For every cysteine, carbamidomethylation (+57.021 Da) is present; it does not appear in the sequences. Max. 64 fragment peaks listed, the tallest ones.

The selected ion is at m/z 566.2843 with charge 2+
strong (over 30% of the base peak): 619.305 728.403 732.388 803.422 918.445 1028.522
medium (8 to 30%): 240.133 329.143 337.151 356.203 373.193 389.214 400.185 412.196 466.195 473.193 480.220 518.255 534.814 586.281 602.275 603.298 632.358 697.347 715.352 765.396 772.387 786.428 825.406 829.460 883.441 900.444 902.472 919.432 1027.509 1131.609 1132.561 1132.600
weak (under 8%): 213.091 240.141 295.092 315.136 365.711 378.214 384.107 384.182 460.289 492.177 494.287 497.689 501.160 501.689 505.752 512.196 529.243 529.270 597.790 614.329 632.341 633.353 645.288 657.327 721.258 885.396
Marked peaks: 389.214 = y3 | 518.255 = y4 | 619.305 = y5 | 732.388 = y6 | 803.422 = y7 | 918.445 = y8 | 329.143 = b3 | 400.185 = b4 | 602.275 = y5-NH3 | 715.352 = y6-NH3 | 900.444 = y8-H2O
Leading candidate: NVDALTENQK, 0.99
Elemental formula: C46H78N14O19 | Explained intensity: 35% | Bond coverage: 6 of 9 | Protein: Leucine--tRNA ligase (leuS, P07813) | Species: Escherichia coli | Measured neutral mass: 1130.554 Da | Peptide ends: one end was not made by the enzyme

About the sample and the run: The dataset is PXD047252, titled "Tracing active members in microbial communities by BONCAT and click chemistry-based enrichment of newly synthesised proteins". Species in the dataset: Saccharomyces cerevisiae and Escherichia coli str. K-12 substr. W3110. Conditions of this sample: extract: newly synthesised protein eluate (amino acid-blocked streptavidin beads). Proteins were cut into peptides with trypsin. The mass spectrometer was Bruker Daltonics timsTOF series.